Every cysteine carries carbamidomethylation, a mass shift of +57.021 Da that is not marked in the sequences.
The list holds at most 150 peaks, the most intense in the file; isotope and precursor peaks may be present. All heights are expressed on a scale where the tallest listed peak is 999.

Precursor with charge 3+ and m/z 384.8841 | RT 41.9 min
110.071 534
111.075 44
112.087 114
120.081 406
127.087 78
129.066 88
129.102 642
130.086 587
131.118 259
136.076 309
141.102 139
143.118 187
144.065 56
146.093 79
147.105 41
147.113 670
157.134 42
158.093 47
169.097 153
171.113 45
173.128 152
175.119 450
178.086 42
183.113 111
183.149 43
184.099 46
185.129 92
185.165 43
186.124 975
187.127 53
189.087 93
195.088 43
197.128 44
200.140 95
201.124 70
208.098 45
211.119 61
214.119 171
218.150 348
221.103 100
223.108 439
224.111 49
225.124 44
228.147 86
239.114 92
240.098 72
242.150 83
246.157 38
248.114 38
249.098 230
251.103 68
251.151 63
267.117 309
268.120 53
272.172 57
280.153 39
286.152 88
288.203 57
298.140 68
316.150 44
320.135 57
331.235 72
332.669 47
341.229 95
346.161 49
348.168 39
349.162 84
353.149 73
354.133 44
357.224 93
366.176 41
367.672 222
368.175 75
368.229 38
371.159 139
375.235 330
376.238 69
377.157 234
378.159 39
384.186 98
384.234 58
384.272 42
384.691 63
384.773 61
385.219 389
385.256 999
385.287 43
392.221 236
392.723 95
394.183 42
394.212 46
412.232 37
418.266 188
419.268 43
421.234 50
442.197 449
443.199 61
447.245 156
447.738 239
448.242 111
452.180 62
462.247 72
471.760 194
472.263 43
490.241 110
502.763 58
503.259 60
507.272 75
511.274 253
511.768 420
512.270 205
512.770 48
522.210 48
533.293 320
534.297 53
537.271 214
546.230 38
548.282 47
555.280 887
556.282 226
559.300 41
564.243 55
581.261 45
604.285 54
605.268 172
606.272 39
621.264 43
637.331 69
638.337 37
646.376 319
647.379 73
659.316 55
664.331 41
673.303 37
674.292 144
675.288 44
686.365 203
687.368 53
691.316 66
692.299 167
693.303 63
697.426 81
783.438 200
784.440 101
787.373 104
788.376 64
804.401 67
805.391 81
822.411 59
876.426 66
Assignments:
- y1 +K, 147.113
- y2 +A, 218.150
- y3 +L, 331.235
- y4 +S, 418.266
- y5 +D, 533.293
- y6 +L, 646.376
- y7 +H, 783.438
- y7²⁺, 392.221
- b2 +LQ, 242.150
- b4 +QH, 507.272
- b7 +LDS, 822.411
- y1-H2O, 129.102
- y1-NH3, 130.086
- y2-H2O, 200.140
- y2-NH3, 201.124
- y8-H2O²⁺, 447.245
- y8-NH3²⁺, 447.738
- y9-H2O²⁺, 511.274
- y9-NH3²⁺, 511.768
- b2-NH3, 225.124
- b4-NH3, 490.241
- b7-H2O, 804.401
- b7-NH3, 805.391
- internal-LDS-H2O, 298.140
- internal-LDS, 316.150
- internal-HLD, 366.176
- internal-QQH, 394.183
- Imm-H, 110.071
- Imm-H M+1, 111.075
- y7²⁺ M+1, 392.723
- y4 M+1, 419.268
- y8-NH3²⁺ M+1, 448.242
- y9-NH3²⁺ M+1, 512.270
- y9-NH3²⁺ M+2, 512.770
- y5 M+1, 534.297
- y6 M+1, 647.379
- y7 M+1, 784.440
Candidate: LQQHLDSLAK (very high)
Chemical formula: C50H85N15O16
Calculated monoisotopic mass: 1151.6299 Da
Precursor mass error: +0.5 ppm
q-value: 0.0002
Protein match: Carbon-nitrogen hydrolase family protein (GQ588_08210, A0A857DH31)
Taxon: Dehalobacter restrictus
Measured neutral mass: 1151.630 Da
Stretches of unproven order: L1-Q2

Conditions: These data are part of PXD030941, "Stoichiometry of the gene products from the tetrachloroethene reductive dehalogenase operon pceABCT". The sample derives from Dehalobacter restrictus. The peptides come from proteins digested with trypsin. The measurements used Orbitrap Exploris 480 as the mass spectrometer and HCD for fragmentation.